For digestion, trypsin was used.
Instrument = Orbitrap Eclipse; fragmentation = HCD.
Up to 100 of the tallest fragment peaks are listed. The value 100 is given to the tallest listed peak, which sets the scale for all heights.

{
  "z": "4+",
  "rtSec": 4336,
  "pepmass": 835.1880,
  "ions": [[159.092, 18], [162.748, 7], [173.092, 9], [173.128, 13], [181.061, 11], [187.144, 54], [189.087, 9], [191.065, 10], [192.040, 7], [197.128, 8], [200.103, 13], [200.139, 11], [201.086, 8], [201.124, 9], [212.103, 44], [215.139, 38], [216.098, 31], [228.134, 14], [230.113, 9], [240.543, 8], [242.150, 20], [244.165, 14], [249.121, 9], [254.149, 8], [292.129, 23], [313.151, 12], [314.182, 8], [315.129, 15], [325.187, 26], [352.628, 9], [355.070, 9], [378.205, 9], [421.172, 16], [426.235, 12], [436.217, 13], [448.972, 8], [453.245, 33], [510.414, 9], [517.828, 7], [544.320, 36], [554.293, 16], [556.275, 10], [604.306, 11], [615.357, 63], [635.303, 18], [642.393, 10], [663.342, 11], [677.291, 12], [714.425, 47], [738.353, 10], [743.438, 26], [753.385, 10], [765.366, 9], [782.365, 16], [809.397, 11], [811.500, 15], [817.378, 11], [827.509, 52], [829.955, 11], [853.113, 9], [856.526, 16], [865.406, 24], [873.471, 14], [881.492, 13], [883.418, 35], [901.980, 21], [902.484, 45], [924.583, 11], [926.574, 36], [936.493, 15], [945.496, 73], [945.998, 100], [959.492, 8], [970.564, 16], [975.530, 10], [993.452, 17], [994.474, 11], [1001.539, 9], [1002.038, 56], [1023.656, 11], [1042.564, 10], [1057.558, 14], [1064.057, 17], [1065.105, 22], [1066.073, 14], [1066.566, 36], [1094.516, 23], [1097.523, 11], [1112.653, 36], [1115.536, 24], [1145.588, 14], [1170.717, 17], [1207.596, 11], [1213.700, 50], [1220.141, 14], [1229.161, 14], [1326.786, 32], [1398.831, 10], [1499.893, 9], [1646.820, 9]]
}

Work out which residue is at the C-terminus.
Lysine, written K.

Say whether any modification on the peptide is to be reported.
Yes, report carbamidomethylation on C16.

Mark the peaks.
y18++ iso1 = 945.998, y18++ = 945.496, y6+ = 615.357, y19++ = 1002.038, a2+ = 187.144, y8+ = 827.509, y11+ = 1213.700, y7+ = 714.425, y17++ iso1 = 902.484, int PN = 212.103, b2+ = 215.139, y9+ = 926.574, y10+ = 1112.653, y5+ = 544.320, b7+ = 883.418, int PNLQ = 453.245, y12+ = 1326.786, int AGS = 216.098, int PNL = 325.187, b7-H2O+ = 865.406, b9+ = 1094.516, int YQ = 292.129, y17++ = 901.980, int LQ = 242.150, b5+ = 635.303, imm. W = 159.092, b6+ = 782.365, int YQE = 421.172, y18-H2O++ = 936.493, y2+ = 244.165, y20-NH3++ = 1057.558, int NL = 228.134, y20++ = 1066.073, y16++ = 873.471, int LS-CO = 173.128, int TPN = 313.151, int TPNL = 426.235, b10+ = 1207.596, int NL-CO = 200.139, y15++ = 829.955, int TA = 173.092, int LS = 201.124, b3+ = 378.205, int FT = 249.121, b2-H2O+ = 197.128

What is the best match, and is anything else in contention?
TLYQEFTPNLQLSGSC[+57.0215]TALTWVLVAGSRPK, firm, 99%

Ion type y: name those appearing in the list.
y2, y5, y6, y7, y8, y9, y10, y11, y12, y15, y16, y17, y18, y19 and y20.

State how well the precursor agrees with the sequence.
Compared with the calculated m/z (835.1867), the error amounts to +1.6 ppm.

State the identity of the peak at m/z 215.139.
Ion: b2+. m/z: 215.139. Corresponds to the first 2 residues (TL), charge 1+.

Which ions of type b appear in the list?
b2, b3, b5, b6, b7, b9 and b10.